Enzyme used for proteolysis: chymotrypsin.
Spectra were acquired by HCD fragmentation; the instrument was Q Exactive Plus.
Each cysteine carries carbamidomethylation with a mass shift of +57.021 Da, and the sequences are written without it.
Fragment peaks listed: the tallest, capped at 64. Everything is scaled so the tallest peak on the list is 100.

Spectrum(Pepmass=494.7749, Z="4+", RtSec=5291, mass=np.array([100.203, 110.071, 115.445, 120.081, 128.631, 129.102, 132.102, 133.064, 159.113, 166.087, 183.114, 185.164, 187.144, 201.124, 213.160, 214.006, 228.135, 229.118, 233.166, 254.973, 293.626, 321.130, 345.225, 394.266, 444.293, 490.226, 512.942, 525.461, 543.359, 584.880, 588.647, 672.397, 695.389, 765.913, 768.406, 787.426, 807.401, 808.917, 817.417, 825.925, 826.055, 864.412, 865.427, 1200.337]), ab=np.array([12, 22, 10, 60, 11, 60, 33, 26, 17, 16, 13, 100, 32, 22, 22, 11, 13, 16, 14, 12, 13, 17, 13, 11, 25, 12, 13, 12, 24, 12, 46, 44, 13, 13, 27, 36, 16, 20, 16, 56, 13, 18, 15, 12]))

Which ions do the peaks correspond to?
120.081  imm. F
132.102  y1
185.164  a2
201.124  internal ID-CO
213.160  b2
229.118  internal ID
345.225  y3
444.293  y4
543.359  y5
588.647  y15+++
672.397  y6
768.406  y13++
787.426  y7
817.417  y14-NH3++
825.925  y14++

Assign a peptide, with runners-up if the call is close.
LVIDFDRTTKN(deam)EVVGRL
Estimated probability: 98%

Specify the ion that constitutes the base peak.
The signal at m/z 185.164 is annotated a2: the first 2 residues (LV), charge 1+, minus CO.